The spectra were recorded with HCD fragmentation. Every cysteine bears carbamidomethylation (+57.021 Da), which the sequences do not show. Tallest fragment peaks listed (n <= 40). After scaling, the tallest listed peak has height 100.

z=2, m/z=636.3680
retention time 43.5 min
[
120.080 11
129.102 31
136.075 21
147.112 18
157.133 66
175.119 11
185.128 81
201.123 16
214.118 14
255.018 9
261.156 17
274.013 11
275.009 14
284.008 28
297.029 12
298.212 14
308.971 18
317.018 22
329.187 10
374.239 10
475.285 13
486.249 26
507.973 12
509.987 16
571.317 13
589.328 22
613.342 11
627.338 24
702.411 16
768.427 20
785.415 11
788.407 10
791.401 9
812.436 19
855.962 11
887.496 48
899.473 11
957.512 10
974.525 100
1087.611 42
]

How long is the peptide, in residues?
Its length is 12 residues.

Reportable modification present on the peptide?
None.

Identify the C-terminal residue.
The residue is lysine (K).

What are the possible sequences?
ALLSGQLNTLNK
Certainty: high
Close rivals: none

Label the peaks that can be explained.
ion	m/z
y1 +K	147.112
y2 +N	261.156
y3 +L	374.239
y4 +T	475.285
y5 +N	589.328
y6 +L	702.411
y8 +GQ	887.496
y9 +S	974.525
y10 +L	1087.611
b2 +AL	185.128
b3 +L	298.212
y1-H2O	129.102
y5-H2O	571.317
a2	157.133
int LS	201.123

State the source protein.
Mediator of RNA polymerase II transcription subunit 8 (MED8, Q96G25), residues 50 to 61.

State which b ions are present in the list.
b2 and b3.